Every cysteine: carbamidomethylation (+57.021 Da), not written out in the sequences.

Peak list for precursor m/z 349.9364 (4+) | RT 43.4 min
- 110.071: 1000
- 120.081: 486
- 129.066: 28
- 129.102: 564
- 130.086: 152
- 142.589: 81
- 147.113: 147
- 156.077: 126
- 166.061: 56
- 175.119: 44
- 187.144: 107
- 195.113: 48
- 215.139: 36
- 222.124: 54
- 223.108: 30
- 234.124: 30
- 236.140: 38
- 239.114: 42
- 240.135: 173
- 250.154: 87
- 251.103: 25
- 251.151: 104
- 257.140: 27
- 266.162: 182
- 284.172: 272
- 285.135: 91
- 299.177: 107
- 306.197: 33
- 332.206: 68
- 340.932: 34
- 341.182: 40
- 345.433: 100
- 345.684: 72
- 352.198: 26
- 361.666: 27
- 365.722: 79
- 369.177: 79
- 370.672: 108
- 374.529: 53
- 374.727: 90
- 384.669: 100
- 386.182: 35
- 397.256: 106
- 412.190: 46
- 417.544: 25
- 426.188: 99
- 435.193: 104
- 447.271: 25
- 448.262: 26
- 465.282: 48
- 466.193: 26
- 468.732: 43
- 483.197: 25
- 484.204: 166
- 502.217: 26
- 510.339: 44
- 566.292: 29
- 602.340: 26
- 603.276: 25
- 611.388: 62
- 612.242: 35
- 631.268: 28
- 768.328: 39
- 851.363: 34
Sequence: EKEDFHTLIHK
P(correct): 99%
PTMs: none
Chemical formula: C63H97N17O19
Precursor mass error: +1.3 ppm
Matched intensity: 80%
Protein: Probable transaldolase (fsa, A0A857DM02)
Location: 35-45
Measured neutral mass: 1395.716 Da
Order not shown by the fragments: E1-D4
What each peak is: [(147.113, "y1"), (284.172, "y2"), (142.589, "y2 2+"), (397.256, "y3"), (510.339, "y4"), (611.388, "y5"), (306.197, "y5 2+"), (374.727, "y6 2+"), (250.154, "y6 3+"), (448.262, "y7 2+"), (299.177, "y7 3+"), (502.217, "b4"), (417.544, "b10 3+"), (129.102, "y1-H2O"), (130.086, "y1-NH3"), (266.162, "y2-H2O"), (365.722, "y6-H2O 2+"), (240.135, "b2-H2O"), (369.177, "b3-H2O"), (484.204, "b4-H2O"), (631.268, "b5-H2O"), (768.328, "b6-H2O"), (384.669, "b6-H2O 2+"), (435.193, "b7-H2O 2+"), (345.433, "precursor-H2O 4+"), (187.144, "internal-TL-CO"), (215.139, "internal-TL"), (239.114, "internal-HT"), (251.151, "internal-IH"), (257.140, "internal-FH-CO"), (285.135, "internal-FH"), (352.198, "internal-HTL"), (386.182, "internal-FHT"), (465.282, "internal-HTLI"), (110.071, "H immonium"), (120.081, "F immonium"), (345.684, "precursor-H2O 4+ iso1")]

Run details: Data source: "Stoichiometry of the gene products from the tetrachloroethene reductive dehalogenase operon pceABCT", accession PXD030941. The biological material was derived from Dehalobacter restrictus. Sonication lysis, ultracentrifugation into soluble and membrane fractions, RapiGest, reduction/alkylation, Trypsin/LysC digestion, C18 stage tip; nanoLC C18 150 min gradient on Orbitrap Exploris 480, DDA top10 HCD. Protease: trypsin. Instrument: Orbitrap Exploris 480; fragmentation: HCD.